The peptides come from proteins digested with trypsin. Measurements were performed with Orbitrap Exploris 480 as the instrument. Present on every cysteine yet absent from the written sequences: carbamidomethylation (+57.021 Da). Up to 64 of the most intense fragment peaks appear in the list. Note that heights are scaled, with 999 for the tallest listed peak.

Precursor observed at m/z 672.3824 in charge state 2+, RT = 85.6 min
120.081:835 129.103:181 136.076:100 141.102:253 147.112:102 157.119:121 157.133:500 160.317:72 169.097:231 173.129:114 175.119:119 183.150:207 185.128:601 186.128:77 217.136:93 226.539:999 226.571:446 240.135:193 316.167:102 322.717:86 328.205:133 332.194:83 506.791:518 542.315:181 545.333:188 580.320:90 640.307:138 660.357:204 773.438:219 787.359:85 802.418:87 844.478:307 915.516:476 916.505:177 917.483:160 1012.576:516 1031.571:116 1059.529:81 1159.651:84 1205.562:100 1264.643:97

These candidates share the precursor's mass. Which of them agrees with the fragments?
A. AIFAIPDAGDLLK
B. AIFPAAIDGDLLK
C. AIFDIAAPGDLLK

Choice B (AIFPAAIDGDLLK).

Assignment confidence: confident, 99%
Peak annotations: {"147.112": "y1", "545.333": "y5", "660.357": "y6", "773.438": "y7", "844.478": "y8", "915.516": "y9", "1012.576": "y10", "506.791": "y10^2", "1159.651": "y11", "580.320": "y11^2", "185.128": "b2", "332.194": "b3", "129.103": "y1-H2O", "157.133": "a2", "141.102": "int. PA-CO", "169.097": "int. PA", "240.135": "int. PAA", "316.167": "int. FPA", "120.081": "immonium F"}